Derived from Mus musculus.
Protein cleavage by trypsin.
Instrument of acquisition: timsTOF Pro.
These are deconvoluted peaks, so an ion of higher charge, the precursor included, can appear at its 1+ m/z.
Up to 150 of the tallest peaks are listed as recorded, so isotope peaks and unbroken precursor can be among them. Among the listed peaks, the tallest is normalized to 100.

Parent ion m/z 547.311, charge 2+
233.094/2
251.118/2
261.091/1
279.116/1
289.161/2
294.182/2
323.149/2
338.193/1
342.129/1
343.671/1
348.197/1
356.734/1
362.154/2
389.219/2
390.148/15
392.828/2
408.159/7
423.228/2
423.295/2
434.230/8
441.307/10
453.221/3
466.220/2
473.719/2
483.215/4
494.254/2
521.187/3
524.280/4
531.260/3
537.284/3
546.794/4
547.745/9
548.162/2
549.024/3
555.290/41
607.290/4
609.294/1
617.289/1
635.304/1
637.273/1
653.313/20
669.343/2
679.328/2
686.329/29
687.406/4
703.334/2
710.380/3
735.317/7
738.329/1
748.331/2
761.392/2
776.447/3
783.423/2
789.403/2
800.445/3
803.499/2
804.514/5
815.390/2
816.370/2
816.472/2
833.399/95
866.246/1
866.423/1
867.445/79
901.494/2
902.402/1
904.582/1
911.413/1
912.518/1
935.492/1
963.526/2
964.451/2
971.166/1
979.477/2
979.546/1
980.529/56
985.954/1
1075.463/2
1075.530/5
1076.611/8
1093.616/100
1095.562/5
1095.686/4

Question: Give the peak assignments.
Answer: y_2 294.182; y_3 423.228; b_3-H2O 423.295; y_6²⁺ 434.230; b_3 441.307; y_4 524.280; y_5-H2O 635.304; y_5 653.313; b_6-NH3 783.423; b_6 800.445; y_6 867.445; y_7 980.529; prec 1093.616

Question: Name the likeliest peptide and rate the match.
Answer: ILK(hib)ETEFK
How sure: 0.90

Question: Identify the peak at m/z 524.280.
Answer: That's y_4 at m/z 524.280, in other words the last 4 residues (TEFK), charge 1+.

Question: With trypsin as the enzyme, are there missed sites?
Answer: No missed cleavages.

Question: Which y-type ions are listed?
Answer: y2, y3, y4, y5, y6 and y7.

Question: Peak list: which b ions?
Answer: b3 and b6.